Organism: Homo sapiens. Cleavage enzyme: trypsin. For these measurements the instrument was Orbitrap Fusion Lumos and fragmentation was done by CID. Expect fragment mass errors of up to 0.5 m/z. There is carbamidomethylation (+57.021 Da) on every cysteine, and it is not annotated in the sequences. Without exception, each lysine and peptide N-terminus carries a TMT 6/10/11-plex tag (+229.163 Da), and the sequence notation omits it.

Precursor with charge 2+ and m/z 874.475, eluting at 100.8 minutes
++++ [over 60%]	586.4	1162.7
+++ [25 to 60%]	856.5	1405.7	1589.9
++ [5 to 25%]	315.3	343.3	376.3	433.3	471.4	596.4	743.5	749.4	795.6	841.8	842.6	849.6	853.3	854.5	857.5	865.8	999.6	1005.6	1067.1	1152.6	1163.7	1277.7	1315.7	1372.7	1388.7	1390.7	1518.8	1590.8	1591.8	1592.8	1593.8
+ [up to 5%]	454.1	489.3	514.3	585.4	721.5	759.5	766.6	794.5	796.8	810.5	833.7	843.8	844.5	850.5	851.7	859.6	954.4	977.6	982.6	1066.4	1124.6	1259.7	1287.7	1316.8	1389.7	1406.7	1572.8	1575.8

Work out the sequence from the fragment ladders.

Neutral mass 1746.935 Da (precursor m/z 874.475, 2+).

y ions: C-terminus first, starting mass water plus a proton (19.018):
y1 376.3: +357.3 = K(+229.16)
y2 433.3: +57.0 = G
y3 596.4: +163.1 = Y
y4 743.5: +147.1 = F
y6 999.6: +256.1 = a gap consistent with Q + Q
y7 1162.7: +163.1 = Y
y8 1277.7: +115.0 = D
y9 1405.7: +128.0 = Q
Step from the final y ion to the whole peptide (MH+): 342.2 = L/I with the terminal +229.16

b ions read from the N-terminal end; the starting point is a proton (1.007):
b1 343.3: +342.3 = L/I with the terminal +229.16
b2 471.4: +128.1 = Q
b3 586.4: +115.0 = D
b4 749.4: +163.0 = Y
b6 1005.6: +256.2 = a gap consistent with Q + Q
b7 1152.6: +147.0 = F
b8 1315.7: +163.1 = Y
b9 1372.7: +57.0 = G
What is left from the last b ion to MH+ less water: 357.2 = K(+229.16)

So far the sequence reads LQDY[256.2]FYGK, with masses in place of the unread parts. Mass does not tell L from I, so L stands for either.

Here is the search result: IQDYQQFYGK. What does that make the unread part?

The gap of 256.2 is QQ, calculated 256.117.
Calculated mass 1746.935 Da; observed 1746.935 Da.

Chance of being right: 99%
Peak annotations: 315.3 (a1), 343.3 (b1), 376.3 (y1), 433.3 (y2), 471.4 (b2), 586.4 (b3), 596.4 (y3), 721.5 (a4), 743.5 (y4), 749.4 (b4), 849.6 (a5), 859.6 (b5-H2O), 865.8 (precursor-H2O²⁺), 977.6 (a6), 982.6 (y6-NH3), 999.6 (y6), 1005.6 (b6), 1124.6 (a7), 1152.6 (b7), 1162.7 (y7), 1163.7 (y7 13C), 1259.7 (y8-H2O), 1277.7 (y8), 1287.7 (a8), 1315.7 (b8), 1316.8 (b8 13C), 1372.7 (b9), 1388.7 (y9-NH3), 1389.7 (y9-NH3 13C), 1405.7 (y9), 1406.7 (y9 13C)